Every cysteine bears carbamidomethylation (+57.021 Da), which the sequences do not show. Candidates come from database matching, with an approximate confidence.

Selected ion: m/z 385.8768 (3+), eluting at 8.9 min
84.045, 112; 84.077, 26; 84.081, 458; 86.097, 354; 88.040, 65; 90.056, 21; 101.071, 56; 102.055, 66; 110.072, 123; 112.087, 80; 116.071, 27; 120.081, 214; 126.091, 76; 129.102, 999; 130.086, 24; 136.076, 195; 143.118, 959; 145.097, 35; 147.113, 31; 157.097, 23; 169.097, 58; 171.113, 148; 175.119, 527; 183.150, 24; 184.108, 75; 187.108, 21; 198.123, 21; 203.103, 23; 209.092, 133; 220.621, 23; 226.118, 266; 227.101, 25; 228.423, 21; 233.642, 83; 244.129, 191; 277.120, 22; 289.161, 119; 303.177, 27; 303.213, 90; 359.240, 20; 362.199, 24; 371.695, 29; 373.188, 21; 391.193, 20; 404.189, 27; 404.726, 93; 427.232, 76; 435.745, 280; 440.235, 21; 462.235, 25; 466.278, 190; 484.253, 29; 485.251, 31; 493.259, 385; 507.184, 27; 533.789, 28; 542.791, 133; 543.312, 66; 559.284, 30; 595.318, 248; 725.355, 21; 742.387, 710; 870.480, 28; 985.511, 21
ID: AVDKFEYKR
Confidence: very high, 99%
Other possibilities: n/a
PTMs: none | Calculated mass: 1154.6084 Da | Precursor mass error: +0.1 ppm | Bond coverage: 8 of 8 | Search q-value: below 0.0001 | Neutral mass: 1154.609 Da
Fragment matches: y1 175.119, y2 303.213, y3 466.278, y3++ 233.642, y4 595.318, y5 742.387, y5++ 371.695, y6 870.480, y6++ 435.745, y7 985.511, y7++ 493.259, y8++ 542.791, y8+++ 362.199, b2 171.113, y4-H2O++ 289.161, y5-NH3 725.355, y6-NH3++ 427.232, y7-H2O++ 484.253, y8-H2O++ 533.789, a2 143.118, DK internal 244.129, FE internal 277.120, immonium E-H2O 84.045, immonium K-NH3 84.081, immonium D 88.040, immonium E 102.055, immonium R-NH3 112.087, immonium F 120.081, immonium Y 136.076

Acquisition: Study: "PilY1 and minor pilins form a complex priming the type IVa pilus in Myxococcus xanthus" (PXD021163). The biological material was derived from Myxococcus xanthus DK 1622. Sample conditions: strain: DK1622 derivative. The enzyme used for digestion was trypsin. The data come from Q Exactive.